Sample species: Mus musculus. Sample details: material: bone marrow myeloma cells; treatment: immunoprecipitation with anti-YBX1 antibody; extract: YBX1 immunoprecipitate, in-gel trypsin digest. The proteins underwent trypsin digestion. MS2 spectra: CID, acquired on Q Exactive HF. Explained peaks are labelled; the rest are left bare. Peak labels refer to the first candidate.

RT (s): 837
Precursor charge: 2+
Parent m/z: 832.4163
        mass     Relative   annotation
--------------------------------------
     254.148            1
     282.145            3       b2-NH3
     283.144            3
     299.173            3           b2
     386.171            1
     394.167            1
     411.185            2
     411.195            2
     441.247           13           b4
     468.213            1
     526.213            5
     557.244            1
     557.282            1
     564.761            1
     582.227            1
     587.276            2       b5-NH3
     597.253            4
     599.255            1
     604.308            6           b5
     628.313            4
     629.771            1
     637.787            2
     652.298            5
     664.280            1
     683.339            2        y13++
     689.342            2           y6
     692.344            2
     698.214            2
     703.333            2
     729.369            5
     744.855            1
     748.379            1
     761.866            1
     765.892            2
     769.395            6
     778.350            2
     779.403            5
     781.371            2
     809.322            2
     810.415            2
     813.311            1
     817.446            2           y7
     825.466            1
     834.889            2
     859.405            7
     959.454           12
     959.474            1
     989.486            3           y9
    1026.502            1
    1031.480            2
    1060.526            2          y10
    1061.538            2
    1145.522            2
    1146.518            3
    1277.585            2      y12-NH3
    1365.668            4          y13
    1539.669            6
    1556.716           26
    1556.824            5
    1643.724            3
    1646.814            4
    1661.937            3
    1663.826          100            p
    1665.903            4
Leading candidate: [+57.0215]-LQAAYAGDKADDIQK (prob. 40%)